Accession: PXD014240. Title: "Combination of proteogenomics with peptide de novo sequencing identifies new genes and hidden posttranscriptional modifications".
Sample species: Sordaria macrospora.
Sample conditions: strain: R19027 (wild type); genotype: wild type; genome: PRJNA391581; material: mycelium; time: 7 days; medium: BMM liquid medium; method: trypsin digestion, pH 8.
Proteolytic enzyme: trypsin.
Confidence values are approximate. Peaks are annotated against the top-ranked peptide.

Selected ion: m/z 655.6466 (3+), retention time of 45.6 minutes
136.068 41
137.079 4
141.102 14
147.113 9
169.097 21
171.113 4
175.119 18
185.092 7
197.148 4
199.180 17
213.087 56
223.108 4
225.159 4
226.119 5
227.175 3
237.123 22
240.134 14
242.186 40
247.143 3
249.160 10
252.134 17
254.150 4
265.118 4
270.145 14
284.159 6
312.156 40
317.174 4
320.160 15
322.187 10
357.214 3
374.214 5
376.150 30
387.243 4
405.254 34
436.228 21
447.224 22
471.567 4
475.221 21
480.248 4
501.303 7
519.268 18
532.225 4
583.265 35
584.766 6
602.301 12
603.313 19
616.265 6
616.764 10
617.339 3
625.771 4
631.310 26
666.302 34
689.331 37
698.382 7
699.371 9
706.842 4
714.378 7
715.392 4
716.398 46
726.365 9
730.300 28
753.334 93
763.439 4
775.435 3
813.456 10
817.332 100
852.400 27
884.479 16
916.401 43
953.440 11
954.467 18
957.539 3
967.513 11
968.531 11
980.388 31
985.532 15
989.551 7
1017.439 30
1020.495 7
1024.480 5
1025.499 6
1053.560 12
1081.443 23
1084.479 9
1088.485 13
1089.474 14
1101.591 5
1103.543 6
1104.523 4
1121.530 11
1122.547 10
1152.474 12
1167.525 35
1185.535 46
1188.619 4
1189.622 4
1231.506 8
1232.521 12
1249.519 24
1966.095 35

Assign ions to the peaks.
- y1, 175.119
- y2, 322.187
- y3, 436.228
- y4, 583.265
- y5, 730.300
- y6, 817.332
- y7, 980.388
- y8, 1081.443
- y9, 1152.474
- y10, 1249.519
- b2, 242.186
- b3, 405.254
- b6, 716.398
- b7, 813.456
- b8, 884.479
- b9, 985.532
- y4-CH4SO, 519.268
- y5-CH4SO, 666.302
- y6-CH4SO, 753.334
- y7-CH4SO, 916.401
- y8-CH4SO, 1017.439
- y8-H2O++, 532.225
- y9-CH4SO, 1088.485
- y10-CH4SO, 1185.535
- y10-H2O, 1231.506
- y10-NH3, 1232.521
- y10-H2O++, 616.265
- y10-NH3++, 616.764
- b2-NH3, 225.159
- b3-H2O, 387.243
- b6-H2O, 698.382
- b6-NH3, 699.371
- b9-H2O, 967.513
- a9, 957.539
- internal PAT-H2O, 252.134
- internal PAT, 270.145
- internal PDV, 312.156
- internal YPD, 376.150
- internal YPDV, 475.221
- internal PDVPA, 480.248

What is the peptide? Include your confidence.
  LKYPDVPATYSM(+15.99)M(+15.99)NFR (99%)

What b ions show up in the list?
b2, b3, b6, b7, b8 and b9.

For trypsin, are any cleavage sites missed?
1 (after K2).

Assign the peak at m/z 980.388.
The peak at m/z 980.388 is assigned to y7, which represents the last 7 residues (YSMMNFR), charge 1+.